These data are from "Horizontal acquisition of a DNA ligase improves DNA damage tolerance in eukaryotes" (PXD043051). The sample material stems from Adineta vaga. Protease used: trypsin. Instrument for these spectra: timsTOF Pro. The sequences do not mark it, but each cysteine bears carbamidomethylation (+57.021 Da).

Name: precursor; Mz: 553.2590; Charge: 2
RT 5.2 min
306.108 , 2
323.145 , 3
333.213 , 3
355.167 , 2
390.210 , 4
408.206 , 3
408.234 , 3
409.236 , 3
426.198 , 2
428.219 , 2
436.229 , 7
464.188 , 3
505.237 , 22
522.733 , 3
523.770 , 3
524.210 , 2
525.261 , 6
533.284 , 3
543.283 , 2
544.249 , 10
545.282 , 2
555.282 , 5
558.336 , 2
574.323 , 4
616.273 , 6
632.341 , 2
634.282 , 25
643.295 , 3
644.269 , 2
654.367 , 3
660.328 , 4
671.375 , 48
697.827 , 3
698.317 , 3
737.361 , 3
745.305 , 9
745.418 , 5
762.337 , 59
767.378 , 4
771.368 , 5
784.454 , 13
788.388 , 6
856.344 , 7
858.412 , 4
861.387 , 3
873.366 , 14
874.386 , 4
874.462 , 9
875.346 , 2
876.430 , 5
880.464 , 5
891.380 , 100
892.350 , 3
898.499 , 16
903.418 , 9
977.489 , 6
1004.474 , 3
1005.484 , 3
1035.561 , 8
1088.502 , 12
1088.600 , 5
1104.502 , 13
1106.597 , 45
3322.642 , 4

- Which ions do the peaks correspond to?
  390.210 y3 +QSR, 505.237 y4 +D, 634.282 y5 +E, 762.337 y6 +Q, 891.380 y7 +E, 1004.474 y8 +L, 616.273 y5-H2O, 745.305 y6-NH3, 873.366 y7-H2O, 544.249 precursor-H2O²⁺, 1005.484 y8 iso1

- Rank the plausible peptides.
  TLEQEDQSR
Posterior probability: 99%